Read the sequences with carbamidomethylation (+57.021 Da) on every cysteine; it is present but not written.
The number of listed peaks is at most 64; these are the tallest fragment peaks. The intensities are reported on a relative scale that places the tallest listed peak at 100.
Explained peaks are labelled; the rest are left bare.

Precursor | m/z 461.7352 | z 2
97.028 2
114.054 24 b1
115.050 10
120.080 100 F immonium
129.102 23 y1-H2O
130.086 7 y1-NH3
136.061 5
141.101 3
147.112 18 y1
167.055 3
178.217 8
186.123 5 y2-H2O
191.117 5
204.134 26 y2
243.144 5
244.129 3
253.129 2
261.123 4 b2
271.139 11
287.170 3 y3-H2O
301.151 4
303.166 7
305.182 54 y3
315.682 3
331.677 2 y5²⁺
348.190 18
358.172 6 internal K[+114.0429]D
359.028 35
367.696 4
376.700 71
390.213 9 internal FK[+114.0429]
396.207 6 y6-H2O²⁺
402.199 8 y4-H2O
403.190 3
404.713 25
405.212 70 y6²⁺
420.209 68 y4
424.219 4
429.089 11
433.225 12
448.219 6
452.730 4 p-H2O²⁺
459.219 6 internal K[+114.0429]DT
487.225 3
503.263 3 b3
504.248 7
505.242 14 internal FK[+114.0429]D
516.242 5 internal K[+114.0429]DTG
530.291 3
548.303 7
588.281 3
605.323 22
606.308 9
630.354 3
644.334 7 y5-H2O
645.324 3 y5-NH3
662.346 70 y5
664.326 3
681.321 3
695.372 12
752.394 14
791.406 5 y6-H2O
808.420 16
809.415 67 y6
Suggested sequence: [+42.0106]-AFK[+114.0429]DTGK
Conf.: 99%
Modified residues: acetylation on the N-terminus and a diglycine remnant of ubiquitin on K3; Elemental formula: C40H63N11O14; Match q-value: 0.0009

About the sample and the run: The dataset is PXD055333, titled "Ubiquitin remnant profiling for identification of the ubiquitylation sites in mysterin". The sample derives from Homo sapiens. Recorded for this sample: strain: HEK293T; material: cells; genotype: mysterin wild type overexpression; extract: K-ε-GG ubiquitin remnant peptide enrichment. Protein digestion was performed with trypsin. Instrument: Orbitrap Fusion Lumos; fragmentation: HCD.